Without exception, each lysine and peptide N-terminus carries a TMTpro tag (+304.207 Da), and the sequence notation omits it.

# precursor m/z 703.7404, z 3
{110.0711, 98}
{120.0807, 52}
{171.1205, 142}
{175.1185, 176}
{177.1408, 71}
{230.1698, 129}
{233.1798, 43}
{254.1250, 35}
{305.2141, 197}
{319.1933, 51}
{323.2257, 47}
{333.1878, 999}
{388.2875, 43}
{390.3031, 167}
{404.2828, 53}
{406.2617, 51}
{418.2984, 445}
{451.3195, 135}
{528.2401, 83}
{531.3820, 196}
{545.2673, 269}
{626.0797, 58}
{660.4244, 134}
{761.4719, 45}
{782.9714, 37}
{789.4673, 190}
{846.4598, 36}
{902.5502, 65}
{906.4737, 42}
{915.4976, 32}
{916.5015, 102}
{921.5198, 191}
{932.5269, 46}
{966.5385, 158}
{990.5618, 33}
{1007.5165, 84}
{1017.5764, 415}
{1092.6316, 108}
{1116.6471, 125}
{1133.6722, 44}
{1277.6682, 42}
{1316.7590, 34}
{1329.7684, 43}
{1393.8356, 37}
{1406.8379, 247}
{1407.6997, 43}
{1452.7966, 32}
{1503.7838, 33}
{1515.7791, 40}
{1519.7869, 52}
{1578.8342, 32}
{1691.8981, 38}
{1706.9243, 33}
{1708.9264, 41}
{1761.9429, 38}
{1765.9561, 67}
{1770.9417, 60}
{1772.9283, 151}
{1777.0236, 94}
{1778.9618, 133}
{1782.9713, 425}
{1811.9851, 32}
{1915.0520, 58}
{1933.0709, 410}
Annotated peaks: no assignments
Candidates: none found
Neutral mass: 2108.199 Da

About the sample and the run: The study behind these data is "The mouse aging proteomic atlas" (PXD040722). The sample was prepared from Mus musculus. Sample conditions: strain: C57BL/6J; genotype: wild type; mixed in run: ages 6, 15, 24 and 30 months. Proteolysis: trypsin. Mass spectrometer: Orbitrap Fusion Lumos.